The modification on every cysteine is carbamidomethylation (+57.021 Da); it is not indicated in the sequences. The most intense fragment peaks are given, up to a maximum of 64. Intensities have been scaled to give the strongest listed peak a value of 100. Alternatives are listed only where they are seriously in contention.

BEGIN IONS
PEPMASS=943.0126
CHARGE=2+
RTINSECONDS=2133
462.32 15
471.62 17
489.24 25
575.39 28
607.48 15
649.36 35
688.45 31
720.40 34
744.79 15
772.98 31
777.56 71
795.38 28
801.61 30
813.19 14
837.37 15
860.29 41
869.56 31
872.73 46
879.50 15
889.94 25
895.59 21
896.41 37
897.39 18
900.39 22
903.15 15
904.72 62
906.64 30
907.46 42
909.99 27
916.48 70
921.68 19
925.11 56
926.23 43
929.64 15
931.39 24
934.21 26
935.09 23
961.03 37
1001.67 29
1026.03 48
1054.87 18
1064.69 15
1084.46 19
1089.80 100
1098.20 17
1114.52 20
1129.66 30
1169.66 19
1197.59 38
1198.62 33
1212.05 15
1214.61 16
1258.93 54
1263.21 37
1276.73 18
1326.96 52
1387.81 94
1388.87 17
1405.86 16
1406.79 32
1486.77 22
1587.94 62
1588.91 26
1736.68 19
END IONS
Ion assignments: 462.32 = y_4+, 575.39 = y_5+, 688.45 = y_6+, 801.61 = y_7+, 872.73 = y_8+, 1001.67 = y_9+, 1129.66 = y_10+, 1258.93 = y_11+, 1387.81 = y_12+, 1486.77 = y_13+, 1587.94 = y_14+, 1084.46 = b_10+, 1197.59 = b_11+, 1405.86 = b_13-H2O+, 1169.66 = a_11+, 934.21 = precursor-H2O++, 1198.62 = b_11+ M+1, 1388.87 = y_12+ M+1, 1588.91 = y_14+ M+1
Peptide: TPVTVEEQEAIILDLSK - 0.99
Mods: none; Molecular formula: C83H141N19O30; Calculated monoisotopic mass: 1884.0092 Da; Mass error: +0.8 ppm; Explained intensity: 31%; Bonds covered: 11 of 16; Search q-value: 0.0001; Neutral mass: 1884.011 Da

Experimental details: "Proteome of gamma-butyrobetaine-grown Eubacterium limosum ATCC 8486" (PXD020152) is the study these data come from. The origin of the sample is Eubacterium limosum. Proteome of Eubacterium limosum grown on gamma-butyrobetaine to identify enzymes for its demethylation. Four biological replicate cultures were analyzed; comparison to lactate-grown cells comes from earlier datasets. Recorded for this sample: strain: ATCC 8486; genome: CP019962.1; material: cells; treatment: gamma-butyrobetaine as growth substrate; dose: 50 mM; medium: defined anaerobic low salt medium. Enzymatic digestion was performed using trypsin. The mass spectrometer used for acquisition was Orbitrap Fusion. Expect fragment mass errors of up to 0.5 m/z.